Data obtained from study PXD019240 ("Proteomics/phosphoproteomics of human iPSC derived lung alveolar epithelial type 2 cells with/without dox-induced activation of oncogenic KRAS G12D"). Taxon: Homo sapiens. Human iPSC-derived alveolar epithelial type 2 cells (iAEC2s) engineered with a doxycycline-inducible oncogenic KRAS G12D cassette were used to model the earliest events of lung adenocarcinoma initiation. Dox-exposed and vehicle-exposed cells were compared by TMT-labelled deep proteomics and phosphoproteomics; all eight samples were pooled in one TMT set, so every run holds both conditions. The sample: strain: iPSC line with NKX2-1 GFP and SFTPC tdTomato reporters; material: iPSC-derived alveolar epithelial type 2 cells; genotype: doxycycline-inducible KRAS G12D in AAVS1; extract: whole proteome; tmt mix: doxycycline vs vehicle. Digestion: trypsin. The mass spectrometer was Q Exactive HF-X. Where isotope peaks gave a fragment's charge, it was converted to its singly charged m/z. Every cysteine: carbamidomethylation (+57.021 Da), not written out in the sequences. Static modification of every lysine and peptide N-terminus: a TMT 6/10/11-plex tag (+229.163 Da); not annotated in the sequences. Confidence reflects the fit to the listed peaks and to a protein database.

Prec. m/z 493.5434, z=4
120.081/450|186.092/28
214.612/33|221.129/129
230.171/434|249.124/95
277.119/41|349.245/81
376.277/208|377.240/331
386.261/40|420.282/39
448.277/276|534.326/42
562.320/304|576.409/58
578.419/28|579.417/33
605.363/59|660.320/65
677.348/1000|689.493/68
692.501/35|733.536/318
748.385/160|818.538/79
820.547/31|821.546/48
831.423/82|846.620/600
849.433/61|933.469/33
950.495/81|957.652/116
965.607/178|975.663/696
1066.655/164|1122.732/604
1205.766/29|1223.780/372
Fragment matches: 376.277: y1, 733.536: y2, 846.620: y3, 975.663: y4, 1122.732: y5, 1223.780: y6, 377.240: b1, 448.277: b2, 562.320: b3, 677.348: b4, 748.385: b5, 849.433: b6, 957.652: y4-H2O, 1205.766: y6-H2O, 660.320: b4-NH3, 831.423: b6-H2O, 349.245: a1, 420.282: a2, 534.326: a3, 221.129: int(TF-CO), 249.124: int(TF), 277.119: int(FE), 120.081: imm(F), 230.171: whole tag
Rank 1: FANDATFEIKK
Assignment confidence: 99%
Modified residues: only the fixed ones; Formula: C83[13C]12H150N17[15N]3O24; Calculated mass: 1970.1445 Da; Error: -0.0 ppm; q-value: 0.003; From protein: Pyruvate dehydrogenase E1 component subunit alpha, somatic form, mitochondrial (PDHA1, P08559); Residues: 30-40; Precursor neutral mass: 1970.144 Da; Specificity: one end was not made by the enzyme; Residues the ladder does not order: none